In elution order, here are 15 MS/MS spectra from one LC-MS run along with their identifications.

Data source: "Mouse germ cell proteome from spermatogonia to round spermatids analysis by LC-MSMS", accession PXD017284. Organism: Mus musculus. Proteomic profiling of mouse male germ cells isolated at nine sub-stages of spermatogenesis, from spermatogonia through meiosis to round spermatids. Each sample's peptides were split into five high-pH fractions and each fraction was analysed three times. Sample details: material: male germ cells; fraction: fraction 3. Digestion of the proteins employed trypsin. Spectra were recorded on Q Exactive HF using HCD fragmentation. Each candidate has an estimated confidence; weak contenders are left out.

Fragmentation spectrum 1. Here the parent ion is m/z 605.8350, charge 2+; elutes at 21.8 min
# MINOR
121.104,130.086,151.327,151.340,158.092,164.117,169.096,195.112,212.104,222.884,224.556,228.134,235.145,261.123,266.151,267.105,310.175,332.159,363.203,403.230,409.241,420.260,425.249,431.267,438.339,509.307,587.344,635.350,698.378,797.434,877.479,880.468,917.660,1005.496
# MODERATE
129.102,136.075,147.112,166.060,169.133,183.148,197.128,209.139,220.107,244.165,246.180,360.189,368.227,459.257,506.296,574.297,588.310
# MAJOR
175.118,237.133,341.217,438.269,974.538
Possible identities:
1) VHPNKAEFIR: 90%
Precursor mass error: -5.3 ppm; Matched intensity: 24%; Backbone bonds with an ion: 4 of 9; Protein match: ARF GTPase-activating protein GIT2 (Git2, Q9JLQ2); Position in protein: 99-108; Protein's organism: Mus musculus; Residues whose order the peaks leave open: V1-H2, N4-K5, A6-I9
Assigned peaks: y1-NH3 at 158.092, y1 at 175.118, a2 at 209.139, b2 at 237.133, y5 at 635.350, y7 at 877.479, y8 at 974.538

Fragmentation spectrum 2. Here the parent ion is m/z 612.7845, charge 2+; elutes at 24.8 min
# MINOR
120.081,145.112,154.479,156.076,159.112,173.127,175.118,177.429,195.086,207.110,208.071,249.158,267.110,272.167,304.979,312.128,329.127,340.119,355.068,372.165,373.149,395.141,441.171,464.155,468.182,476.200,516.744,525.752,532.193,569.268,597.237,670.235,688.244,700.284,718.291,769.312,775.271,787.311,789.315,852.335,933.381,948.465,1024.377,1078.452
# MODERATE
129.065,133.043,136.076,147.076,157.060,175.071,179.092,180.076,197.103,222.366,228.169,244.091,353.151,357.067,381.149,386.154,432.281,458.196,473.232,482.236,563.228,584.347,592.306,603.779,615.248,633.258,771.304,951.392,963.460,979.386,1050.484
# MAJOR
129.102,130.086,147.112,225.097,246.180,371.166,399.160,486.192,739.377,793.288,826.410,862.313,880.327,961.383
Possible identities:
1) SSSHSFC[Carbamidomethyl]SVVK: 99%
Precursor mass error: -4.9 ppm; Matched intensity: 80%; Backbone bonds with an ion: 10 of 10; Protein match: Swi5-dependent recombination DNA repair protein 1 homolog (Sfr1, Q8BP27); Position in protein: 139-149; Protein's organism: Mus musculus; Residues whose order the peaks leave open: none
Assigned peaks: F immonium at 120.081, y1-H2O at 129.102, y1-NH3 at 130.086, C(cam) immonium at 133.043, a2 at 147.076, y1 at 147.112, b2-H2O at 157.060, b2 at 175.071, internal SH-CO at 197.103, internal SH at 225.097, y2-H2O at 228.169, b3-H2O at 244.091, y2 at 246.180, internal SSH at 312.128, a4 at 371.166, internal HSF at 372.165, b4-H2O at 381.149, b4 at 399.160, y4 at 432.281, a5 at 458.196, b5-H2O at 468.182, y8-H2O++ at 473.232, y8++ at 482.236, b5 at 486.192, y9-H2O++ at 516.744, y9++ at 525.752, internal HSFC[Carbamidomethyl] at 532.193, y10++ at 569.268, y5 at 592.306, prec-H2O++ at 603.779, b6-H2O at 615.248, b6 at 633.258, y6 at 739.377, b7-H2O at 775.271, b7 at 793.288, y7 at 826.410, b8-H2O at 862.313, b8 at 880.327, a9 at 951.392, b9-H2O at 961.383, y8 at 963.460, b9 at 979.386, y9 at 1050.484, b10 at 1078.452

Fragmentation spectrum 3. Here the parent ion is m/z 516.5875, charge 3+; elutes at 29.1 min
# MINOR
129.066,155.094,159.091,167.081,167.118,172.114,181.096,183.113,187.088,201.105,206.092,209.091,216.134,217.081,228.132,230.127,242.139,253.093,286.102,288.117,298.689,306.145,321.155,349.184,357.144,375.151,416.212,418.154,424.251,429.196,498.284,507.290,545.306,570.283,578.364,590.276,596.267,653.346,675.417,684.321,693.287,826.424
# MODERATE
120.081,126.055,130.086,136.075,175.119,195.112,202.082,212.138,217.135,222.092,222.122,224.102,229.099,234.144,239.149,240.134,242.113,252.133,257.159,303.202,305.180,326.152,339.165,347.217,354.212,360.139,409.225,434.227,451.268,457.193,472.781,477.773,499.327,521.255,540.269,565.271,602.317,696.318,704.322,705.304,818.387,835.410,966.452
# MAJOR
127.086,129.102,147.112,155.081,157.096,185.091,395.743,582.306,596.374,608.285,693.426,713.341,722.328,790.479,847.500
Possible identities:
1) KQPPMMLNSSEASK: 99%
Precursor mass error: -5.0 ppm; Matched intensity: 37%; Backbone bonds with an ion: 12 of 13; Protein match: Kinesin-like protein KIF11 (Kif11, Q6P9P6); Position in protein: 953-966; Protein's organism: Mus musculus; Residues whose order the peaks leave open: K1-Q2
Assigned peaks: b2-H2O++ at 120.081, y1-H2O at 129.102, y1-NH3 at 130.086, y1 at 147.112, y2-H2O at 216.134, y2 at 234.144, b2-H2O at 239.149, b2-NH3 at 240.134, b2 at 257.159, internal SEA at 288.117, y3 at 305.180, internal PPM at 326.152, b3 at 354.212, internal PMM at 360.139, internal SSEA at 375.151, y4-H2O at 416.212, internal NSSE at 418.154, y4 at 434.227, b4 at 451.268, internal PPMM at 457.193, y5 at 521.255, b5 at 582.306, y6-H2O at 590.276, y6 at 608.285, internal PPMMLN at 684.321, b6-NH3 at 696.318, y7-H2O at 704.322, y7-NH3 at 705.304, b6 at 713.341, y7 at 722.328, y8-NH3 at 818.387, b7 at 826.424, y8 at 835.410, y9 at 966.452

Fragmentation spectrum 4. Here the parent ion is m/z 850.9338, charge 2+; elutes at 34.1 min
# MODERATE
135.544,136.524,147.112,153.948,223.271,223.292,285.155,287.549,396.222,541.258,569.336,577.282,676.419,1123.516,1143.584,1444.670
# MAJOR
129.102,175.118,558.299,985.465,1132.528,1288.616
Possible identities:
1) KQGVGVFPSQDPAQSR: 90%
Precursor mass error: -6.5 ppm; Matched intensity: 64%; Backbone bonds with an ion: 5 of 15; Protein match: Isoform 2 of Synergin gamma (Synrg, Q5SV85-2); Position in protein: 192-207; Protein's organism: Mus musculus; Residues whose order the peaks leave open: K1-V4, G5-V6, P8-D11, P12-S15
Assigned peaks: y1 at 175.118, internal QGV at 285.155, b4-NH3 at 396.222, y5 at 558.299, b6 at 569.336, y9 at 985.465, y10 at 1132.528, b11 at 1143.584, y12 at 1288.616

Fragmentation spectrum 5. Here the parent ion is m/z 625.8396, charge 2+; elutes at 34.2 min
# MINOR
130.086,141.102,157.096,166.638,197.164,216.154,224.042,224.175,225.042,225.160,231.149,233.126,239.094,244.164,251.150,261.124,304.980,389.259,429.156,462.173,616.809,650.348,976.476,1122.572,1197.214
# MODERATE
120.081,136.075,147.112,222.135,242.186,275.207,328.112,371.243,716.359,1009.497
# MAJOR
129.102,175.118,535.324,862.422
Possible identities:
1) KLFPDDPYKK: 99%
Precursor mass error: -4.8 ppm; Matched intensity: 74%; Backbone bonds with an ion: 7 of 9; Protein match: Glutathione S-transferase omega-1 (Gsto1, O09131); Position in protein: 101-110; Protein's organism: Mus musculus; Residues whose order the peaks leave open: P4-D5, P7-Y8
Assigned peaks: F immonium at 120.081, y1-H2O at 129.102, y1-NH3 at 130.086, Y immonium at 136.075, y1 at 147.112, b2-H2O at 224.175, b2-NH3 at 225.160, internal PY-CO at 233.126, b2 at 242.186, internal PY at 261.124, y2 at 275.207, internal PDD at 328.112, b3-H2O at 371.243, y4 at 535.324, y5 at 650.348, b6 at 716.359, y7 at 862.422, b8 at 976.476, y8 at 1009.497, y9 at 1122.572

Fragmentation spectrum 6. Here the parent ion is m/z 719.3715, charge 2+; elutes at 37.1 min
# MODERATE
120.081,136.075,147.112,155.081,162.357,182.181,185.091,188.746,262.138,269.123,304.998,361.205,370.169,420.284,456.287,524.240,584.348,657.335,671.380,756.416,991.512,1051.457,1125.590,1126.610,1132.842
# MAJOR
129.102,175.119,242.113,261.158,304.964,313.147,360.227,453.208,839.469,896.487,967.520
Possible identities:
1) [Acetyl]-AAGAGTAGPASGPGVVR: 99%
Precursor mass error: -6.1 ppm; Matched intensity: 64%; Backbone bonds with an ion: 10 of 16; Protein match: Telomeric repeat-binding factor 2 (Terf2, O35144); Position in protein: 2-18; Protein's organism: Mus musculus; Residues whose order the peaks leave open: A1-A2, P9-A10, G12-V16
Assigned peaks: internal GP at 155.081, y1 at 175.119, b2 at 185.091, b3 at 242.113, b4 at 313.147, b5 at 370.169, b6-H2O at 453.208, b7-H2O at 524.240, y6 at 584.348, y7 at 671.380, y9 at 839.469, y10 at 896.487, y11 at 967.520, y13 at 1125.590

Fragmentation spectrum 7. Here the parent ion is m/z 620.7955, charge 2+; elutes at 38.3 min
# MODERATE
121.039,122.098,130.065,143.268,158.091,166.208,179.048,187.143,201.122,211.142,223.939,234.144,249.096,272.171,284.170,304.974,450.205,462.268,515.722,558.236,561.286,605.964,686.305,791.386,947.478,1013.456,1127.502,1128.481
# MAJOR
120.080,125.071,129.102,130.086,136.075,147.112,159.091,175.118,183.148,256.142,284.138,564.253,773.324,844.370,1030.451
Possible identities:
1) IPWASQMHDR: 99%
Precursor mass error: -4.4 ppm; Matched intensity: 56%; Backbone bonds with an ion: 7 of 9; Residues whose order the peaks leave open: M7-D9
Assigned peaks: y1-NH3 at 158.091, W immonium at 159.091, y1 at 175.118, a2 at 183.148, b2 at 211.142, internal PW-CO at 256.142, internal PW at 284.138, y8++ at 515.722, y4 at 558.236, y9++ at 564.253, y5 at 686.305, y6 at 773.324, y7 at 844.370, y8 at 1030.451, y9 at 1127.502

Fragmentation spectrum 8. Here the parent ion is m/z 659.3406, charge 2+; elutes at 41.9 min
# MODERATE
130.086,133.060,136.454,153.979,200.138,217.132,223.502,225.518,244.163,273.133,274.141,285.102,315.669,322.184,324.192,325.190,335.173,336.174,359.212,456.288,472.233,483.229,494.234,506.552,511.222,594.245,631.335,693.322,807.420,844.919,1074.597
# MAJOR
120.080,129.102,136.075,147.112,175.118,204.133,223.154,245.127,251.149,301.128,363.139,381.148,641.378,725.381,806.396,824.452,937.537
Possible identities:
1) DQHLVWLNHR: 99%
Precursor mass error: -5.4 ppm; Matched intensity: 36%; Backbone bonds with an ion: 5 of 9; Residues whose order the peaks leave open: D1-Q2, W6-H9
Assigned peaks: y1 at 175.118, b3-H2O at 363.139, b3 at 381.148, b4 at 494.234, y5 at 725.381, y6-NH3 at 807.420, y6 at 824.452, y7 at 937.537, y8 at 1074.597

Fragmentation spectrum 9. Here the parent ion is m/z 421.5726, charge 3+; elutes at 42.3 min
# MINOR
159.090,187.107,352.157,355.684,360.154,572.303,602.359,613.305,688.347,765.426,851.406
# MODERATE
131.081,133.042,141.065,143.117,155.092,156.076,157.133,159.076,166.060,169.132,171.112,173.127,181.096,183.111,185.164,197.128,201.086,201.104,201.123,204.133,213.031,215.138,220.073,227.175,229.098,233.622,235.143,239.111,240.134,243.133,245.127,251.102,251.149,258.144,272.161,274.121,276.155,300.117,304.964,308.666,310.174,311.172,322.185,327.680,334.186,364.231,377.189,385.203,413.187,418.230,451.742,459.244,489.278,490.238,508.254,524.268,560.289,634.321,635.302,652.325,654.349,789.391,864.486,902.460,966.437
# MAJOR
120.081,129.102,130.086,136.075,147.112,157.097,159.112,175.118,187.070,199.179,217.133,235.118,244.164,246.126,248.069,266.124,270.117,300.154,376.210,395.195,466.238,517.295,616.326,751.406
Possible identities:
1) VGELLPHVSSPK: 99%
Precursor mass error: -5.6 ppm; Matched intensity: 31%; Backbone bonds with an ion: 8 of 11; Protein match: WD repeat-containing protein 19 (Wdr19, Q3UGF1); Position in protein: 885-896; Protein's organism: Mus musculus; Residues whose order the peaks leave open: V1-G2, E3-L4
Assigned peaks: a2 at 129.102, y1-NH3 at 130.086, y1 at 147.112, b2 at 157.097, y4-NH3++ at 201.104, y2 at 244.164, a3 at 258.144, internal GEL at 300.154, y6++ at 327.680, internal PHV at 334.186, y7++ at 376.210, y4 at 418.230, y5 at 517.295, y6 at 654.349, y7 at 751.406, y8 at 864.486

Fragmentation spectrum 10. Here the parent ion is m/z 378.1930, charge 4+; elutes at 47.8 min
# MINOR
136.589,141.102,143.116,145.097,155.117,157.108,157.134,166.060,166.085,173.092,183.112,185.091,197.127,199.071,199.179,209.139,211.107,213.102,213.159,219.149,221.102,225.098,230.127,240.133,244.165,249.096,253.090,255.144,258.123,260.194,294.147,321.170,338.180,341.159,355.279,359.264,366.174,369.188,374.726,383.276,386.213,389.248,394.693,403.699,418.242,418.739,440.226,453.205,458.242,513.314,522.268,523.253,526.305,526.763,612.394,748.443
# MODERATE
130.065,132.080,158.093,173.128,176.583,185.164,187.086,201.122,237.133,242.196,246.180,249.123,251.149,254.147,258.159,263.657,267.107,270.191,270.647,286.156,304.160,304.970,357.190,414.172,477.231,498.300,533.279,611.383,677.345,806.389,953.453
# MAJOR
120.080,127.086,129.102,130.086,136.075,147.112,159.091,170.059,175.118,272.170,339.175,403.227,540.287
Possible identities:
1) VWATVFEHHVER: 99%
Precursor mass error: -6.3 ppm; Matched intensity: 51%; Backbone bonds with an ion: 10 of 11; Protein match: RIKEN cDNA 2900026A02 gene (2900026A02Rik, A0A1B0GR85); Position in protein: 610-621; Protein's organism: Mus musculus; Residues whose order the peaks leave open: V1-W2
Assigned peaks: F immonium at 120.080, internal AT-CO at 145.097, y1-H2O at 157.108, y1-NH3 at 158.093, W immonium at 159.091, internal AT at 173.092, internal TV-CO at 173.128, y1 at 175.118, internal TV-H2O at 183.112, internal TV at 201.122, internal HV-CO at 209.139, internal WA-CO at 230.127, internal HV at 237.133, internal EH-H2O at 249.096, internal WA at 258.123, a2 at 258.159, internal EH at 267.107, y4++ at 270.647, b2 at 286.156, y2 at 304.160, y5++ at 339.175, b3 at 357.190, internal HVE at 366.174, y6-H2O++ at 394.693, y3 at 403.227, y6++ at 403.699, internal FEH at 414.172, b4-H2O at 440.226, b4 at 458.242, y7++ at 477.231, y4-H2O at 522.268, y4-NH3 at 523.253, y8++ at 526.763, y4 at 540.287, y5 at 677.345, y6 at 806.389, y7 at 953.453
Probably mixed in: RLIDLHSPSEIVK (4+), giving y1 at 147.112, y2 at 246.180, b2 at 270.191, y3 at 359.264, b3 at 383.276, b4 at 498.300, b5 at 611.383, b6 at 748.443

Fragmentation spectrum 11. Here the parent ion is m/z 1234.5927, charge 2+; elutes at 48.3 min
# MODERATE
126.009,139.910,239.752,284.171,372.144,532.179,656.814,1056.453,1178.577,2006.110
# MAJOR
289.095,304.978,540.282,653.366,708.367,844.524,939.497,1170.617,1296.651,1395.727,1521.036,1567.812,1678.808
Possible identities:
1) C[Carbamidomethyl]QNEQLQTAVTQQASQIQQHK: 90%
Precursor mass error: -6.7 ppm; Matched intensity: 48%; Backbone bonds with an ion: 9 of 20; Protein match: General vesicular transport factor p115 (Uso1, Q9Z1Z0); Position in protein: 678-698; Protein's organism: Mus musculus; Residues whose order the peaks leave open: C1-Q2, N3-E4, Q5-Q7, T8-A9, T11-Q13, A14-Q16, H20-K21
Assigned peaks: y2 at 284.171, b2 at 289.095, b4 at 532.179, y4 at 540.282, y5 at 653.366, y8 at 939.497, y10-NH3 at 1178.577, y11 at 1296.651, y12 at 1395.727, y14 at 1567.812

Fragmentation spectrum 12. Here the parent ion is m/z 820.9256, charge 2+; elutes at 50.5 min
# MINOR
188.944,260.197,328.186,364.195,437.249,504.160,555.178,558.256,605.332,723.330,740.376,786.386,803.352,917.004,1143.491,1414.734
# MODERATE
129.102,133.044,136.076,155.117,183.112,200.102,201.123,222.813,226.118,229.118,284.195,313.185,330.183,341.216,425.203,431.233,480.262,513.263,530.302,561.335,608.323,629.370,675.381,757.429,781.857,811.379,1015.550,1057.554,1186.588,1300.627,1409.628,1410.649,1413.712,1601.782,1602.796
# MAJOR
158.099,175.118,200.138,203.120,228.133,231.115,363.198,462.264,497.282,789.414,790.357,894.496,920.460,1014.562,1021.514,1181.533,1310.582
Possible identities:
1) NILNEYHQVVQQR: 99%
Precursor mass error: -3.9 ppm; Matched intensity: 22%; Backbone bonds with an ion: 9 of 12; Protein match: E3 ubiquitin-protein ligase FANCL (Fancl, Q9CR14); Position in protein: 61-73; Protein's organism: Mus musculus; Residues whose order the peaks leave open: N1-I2, Y6-H7
Assigned peaks: Y immonium at 136.076, y1 at 175.118, a2 at 200.138, b2 at 228.133, b3 at 341.216, y3 at 431.233, b4-H2O at 437.249, y4 at 530.302, y5 at 629.370, y6 at 757.429, y8 at 1057.554, y9 at 1186.588, y10 at 1300.627, y11 at 1413.712

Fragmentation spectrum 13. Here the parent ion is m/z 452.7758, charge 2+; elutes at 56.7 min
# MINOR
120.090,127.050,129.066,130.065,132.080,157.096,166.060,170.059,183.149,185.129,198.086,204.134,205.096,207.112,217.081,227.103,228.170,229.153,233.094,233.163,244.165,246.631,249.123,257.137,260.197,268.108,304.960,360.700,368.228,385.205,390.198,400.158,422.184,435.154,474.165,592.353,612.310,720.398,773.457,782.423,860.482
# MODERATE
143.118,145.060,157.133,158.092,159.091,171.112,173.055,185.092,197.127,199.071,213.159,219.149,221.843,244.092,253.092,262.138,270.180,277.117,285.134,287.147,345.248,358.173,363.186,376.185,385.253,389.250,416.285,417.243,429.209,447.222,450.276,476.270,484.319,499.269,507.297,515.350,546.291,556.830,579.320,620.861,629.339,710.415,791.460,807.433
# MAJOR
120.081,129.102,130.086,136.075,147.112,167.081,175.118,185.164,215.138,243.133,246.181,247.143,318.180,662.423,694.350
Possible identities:
1) LEFVAVVK: 99%
Precursor mass error: -6.5 ppm; Matched intensity: 45%; Backbone bonds with an ion: 7 of 7; Residues whose order the peaks leave open: none
Assigned peaks: F immonium at 120.081, y1-H2O at 129.102, y1-NH3 at 130.086, y1 at 147.112, a2 at 215.138, y2-H2O at 228.170, y2-NH3 at 229.153, b2 at 243.133, y2 at 246.181, internal VAV at 270.180, internal FVA at 318.180, y3 at 345.248, internal EFV-H2O at 358.173, internal EFV at 376.185, b3 at 390.198, y4 at 416.285, internal EFVA at 447.222, y5 at 515.350, y6 at 662.423, y7-H2O at 773.457, y7 at 791.460

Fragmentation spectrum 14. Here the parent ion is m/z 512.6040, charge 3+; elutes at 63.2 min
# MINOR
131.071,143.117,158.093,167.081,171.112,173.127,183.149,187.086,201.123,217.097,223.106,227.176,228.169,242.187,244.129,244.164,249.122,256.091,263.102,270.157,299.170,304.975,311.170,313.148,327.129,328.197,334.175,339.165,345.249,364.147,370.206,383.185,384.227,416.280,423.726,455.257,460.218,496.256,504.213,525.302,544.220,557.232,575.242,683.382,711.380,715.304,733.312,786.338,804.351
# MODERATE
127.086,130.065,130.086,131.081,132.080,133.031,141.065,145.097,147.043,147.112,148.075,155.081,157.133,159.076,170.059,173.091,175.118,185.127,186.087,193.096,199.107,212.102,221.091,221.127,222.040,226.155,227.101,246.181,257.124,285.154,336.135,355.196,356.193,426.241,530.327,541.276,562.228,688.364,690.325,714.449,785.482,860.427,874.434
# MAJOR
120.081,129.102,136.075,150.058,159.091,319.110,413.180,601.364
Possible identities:
1) GTATFDGTAIANAVVK: 99%
Precursor mass error: -5.8 ppm; Matched intensity: 36%; Backbone bonds with an ion: 9 of 15; Protein match: DNA mismatch repair protein Msh6 (Msh6, P54276); Position in protein: 1216-1231; Protein's organism: Mus musculus; Residues whose order the peaks leave open: G1-T2, A3-T8
Assigned peaks: F immonium at 120.081, y1-H2O at 129.102, y1-NH3 at 130.086, a2 at 131.081, b2-H2O at 141.065, y1 at 147.112, b2 at 159.076, y3++ at 173.127, b3-H2O at 212.102, y2-H2O at 228.169, y2 at 246.181, internal ANA at 257.124, internal NAV at 285.154, internal IAN at 299.170, b4-H2O at 313.148, y3 at 345.249, internal ANAV at 356.193, internal TFD at 364.147, internal AIAN at 370.206, y4 at 416.280, b5-H2O at 460.218, y5 at 530.327, b6-H2O at 575.242, y6 at 601.364, y7 at 714.449, b8-H2O at 733.312, y8 at 785.482, b9-H2O at 804.351

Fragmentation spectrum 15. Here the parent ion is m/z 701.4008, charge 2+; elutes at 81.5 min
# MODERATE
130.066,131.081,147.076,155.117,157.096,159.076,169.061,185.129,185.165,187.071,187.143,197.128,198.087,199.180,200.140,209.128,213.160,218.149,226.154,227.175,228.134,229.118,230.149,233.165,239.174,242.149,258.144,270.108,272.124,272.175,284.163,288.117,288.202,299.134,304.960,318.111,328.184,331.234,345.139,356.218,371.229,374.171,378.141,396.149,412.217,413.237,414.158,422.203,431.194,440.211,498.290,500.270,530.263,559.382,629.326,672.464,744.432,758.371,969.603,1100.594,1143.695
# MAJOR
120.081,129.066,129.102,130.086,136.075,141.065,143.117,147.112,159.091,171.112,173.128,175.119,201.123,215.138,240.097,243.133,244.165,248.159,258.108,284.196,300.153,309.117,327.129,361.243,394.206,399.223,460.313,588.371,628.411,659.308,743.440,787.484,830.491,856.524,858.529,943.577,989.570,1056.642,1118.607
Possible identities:
1) GIIEMADLVVITK: 99%
Precursor mass error: -5.6 ppm; Matched intensity: 32%; Backbone bonds with an ion: 11 of 12; Protein match: Methylmalonic aciduria type A homolog, mitochondrial (Mmaa, Q8C7H1); Position in protein: 275-287; Protein's organism: Mus musculus; Residues whose order the peaks leave open: G1-I2
Assigned peaks: y1-H2O at 129.102, y1-NH3 at 130.086, a2 at 143.117, y1 at 147.112, b2 at 171.112, y2-H2O at 230.149, y2 at 248.159, b3 at 284.196, internal ADL at 300.153, internal MAD at 318.111, internal DLV at 328.184, internal IIE at 356.218, y3 at 361.243, internal IEM at 374.171, internal ADLV at 399.223, b4 at 413.237, internal MADL at 431.194, y4 at 460.313, y5 at 559.382, y6 at 672.464, y7 at 787.484, y8 at 858.529, y9 at 989.570, y10-H2O at 1100.594, y10 at 1118.607